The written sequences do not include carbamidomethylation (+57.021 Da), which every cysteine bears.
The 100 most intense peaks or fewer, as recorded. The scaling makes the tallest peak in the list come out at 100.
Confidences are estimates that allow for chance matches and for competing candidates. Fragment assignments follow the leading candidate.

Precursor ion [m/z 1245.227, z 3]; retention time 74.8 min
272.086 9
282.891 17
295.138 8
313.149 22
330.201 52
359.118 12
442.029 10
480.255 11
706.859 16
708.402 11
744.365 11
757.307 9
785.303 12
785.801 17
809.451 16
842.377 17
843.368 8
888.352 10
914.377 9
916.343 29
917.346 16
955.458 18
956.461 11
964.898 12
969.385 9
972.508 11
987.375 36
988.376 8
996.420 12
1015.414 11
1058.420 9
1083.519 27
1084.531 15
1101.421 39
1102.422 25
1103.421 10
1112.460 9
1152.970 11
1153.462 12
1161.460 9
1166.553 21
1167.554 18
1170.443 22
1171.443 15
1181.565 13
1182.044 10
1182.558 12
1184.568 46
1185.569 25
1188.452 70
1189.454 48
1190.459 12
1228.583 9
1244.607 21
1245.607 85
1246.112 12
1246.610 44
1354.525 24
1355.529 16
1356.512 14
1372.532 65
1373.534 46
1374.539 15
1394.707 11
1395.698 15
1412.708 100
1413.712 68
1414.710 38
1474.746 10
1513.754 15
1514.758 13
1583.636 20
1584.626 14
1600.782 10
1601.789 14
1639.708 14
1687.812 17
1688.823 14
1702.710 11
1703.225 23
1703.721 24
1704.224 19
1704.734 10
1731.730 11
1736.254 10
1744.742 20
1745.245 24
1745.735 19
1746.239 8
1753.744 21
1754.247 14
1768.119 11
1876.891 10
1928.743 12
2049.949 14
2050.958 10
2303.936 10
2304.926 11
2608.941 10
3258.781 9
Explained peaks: 1412.708 = y12, 1188.452 = b12, 1413.712 = y12 isotope, 1372.532 = b14, 330.201 = y3, 1189.454 = b12 isotope, 1373.534 = b14 isotope, 1101.421 = b11, 1414.710 = y12 2nd isotope, 987.375 = b10, 916.343 = b9, 1102.422 = b11 isotope, 1703.721 = b33++ 2nd isotope, 1745.245 = b34-NH3++ isotope, 1354.525 = b14-H2O, 1703.225 = b33++ isotope, 1170.443 = b12-H2O, 313.149 = int. PNT, 1744.742 = b34-NH3++, 1583.636 = b16, 1745.735 = b34-NH3++ 2nd isotope, 1704.224 = b33++ 3rd isotope, 1687.812 = y15, 1355.529 = b14-H2O isotope, 809.451 = y7, 706.859 = y12++, 917.346 = b9 isotope, 1374.539 = b14 2nd isotope, 1513.754 = y13, 1395.698 = y12-NH3, 1171.443 = b12-H2O isotope, 1688.823 = y15 isotope, 1601.789 = y14 isotope, 2049.949 = y19, 1514.758 = y13 isotope, 1181.565 = y22++, 1190.459 = b12 2nd isotope, 1153.462 = b24-NH3++ isotope, 785.303 = b8, 1928.743 = b20-NH3, 359.118 = b4-H2O, 2304.926 = b24-H2O isotope, 1394.707 = y12-H2O, 972.508 = y8, 1152.970 = b24-NH3++, 1702.710 = b33++, 708.402 = y6, 1015.414 = b21-NH3++, 480.255 = int. THLQ, 2303.936 = b24-H2O, 1600.782 = y14, 888.352 = a9, 1103.421 = b11 2nd isotope, 2050.958 = y19 isotope, 757.307 = a8, 1058.420 = b22-H2O++, 272.086 = b3-H2O, 1161.460 = b24++, 1746.239 = b34-NH3++ 3rd isotope, 988.376 = b10 isotope, 295.138 = int. PNT-H2O
Candidate sequences:
* SDSSPSSHMANSPSPNTSSSTSSTPSQQYTHLQTPL	90%
Modified residues: none
Elemental formula: C152H237N45O63S
Calculated monoisotopic mass: 3732.6446 Da
Protein: Myotubularin (MTM1, A0A671WI66)
Neutral mass: 3732.659 Da
Order not fixed by the main ion series: S1-H8, P13-S14, P15-N16, S18-T21, P25-Q28, H31-Q33, T34-L36

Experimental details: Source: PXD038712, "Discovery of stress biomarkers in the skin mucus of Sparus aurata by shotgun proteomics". In terms of species, the sample is from Sparus aurata. Enzyme used for proteolysis: trypsin. MS used: Q Exactive.